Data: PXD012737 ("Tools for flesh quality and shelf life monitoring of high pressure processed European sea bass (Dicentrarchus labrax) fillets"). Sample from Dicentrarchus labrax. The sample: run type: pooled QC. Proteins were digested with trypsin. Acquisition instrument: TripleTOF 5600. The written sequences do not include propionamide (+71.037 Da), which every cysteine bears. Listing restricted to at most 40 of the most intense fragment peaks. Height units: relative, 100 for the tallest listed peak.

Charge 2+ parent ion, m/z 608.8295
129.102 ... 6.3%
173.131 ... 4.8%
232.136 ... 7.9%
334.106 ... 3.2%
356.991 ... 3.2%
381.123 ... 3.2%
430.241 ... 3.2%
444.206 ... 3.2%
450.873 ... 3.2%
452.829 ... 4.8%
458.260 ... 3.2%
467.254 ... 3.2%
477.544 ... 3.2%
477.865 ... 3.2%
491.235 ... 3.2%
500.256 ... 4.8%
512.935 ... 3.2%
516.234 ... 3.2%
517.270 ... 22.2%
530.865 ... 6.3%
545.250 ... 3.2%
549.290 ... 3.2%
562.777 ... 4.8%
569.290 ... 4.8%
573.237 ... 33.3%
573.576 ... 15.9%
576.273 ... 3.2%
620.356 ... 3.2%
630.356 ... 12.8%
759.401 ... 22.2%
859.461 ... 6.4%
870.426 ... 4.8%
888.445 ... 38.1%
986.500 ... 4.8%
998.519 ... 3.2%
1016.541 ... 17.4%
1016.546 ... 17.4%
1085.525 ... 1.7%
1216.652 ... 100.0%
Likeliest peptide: TVKEELGVEGR
Certainty: very high
Formula: C51H89N15O19
Theoretical neutral mass: 1215.6459 Da
Matched intensity: 62%
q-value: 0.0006
Neutral mass: 1215.644 Da
Residues the ladder does not order: T1-V2, G7-E9, G10-R11
Identified fragments: a2 173.131, y2 232.136, b4 458.260, y5-NH3 500.256, y5 517.270, b5-H2O 569.290, y6 630.356, y7 759.401, y8-H2O 870.426, y8 888.445, y9-H2O 998.519, y9 1016.541, precursor 1216.652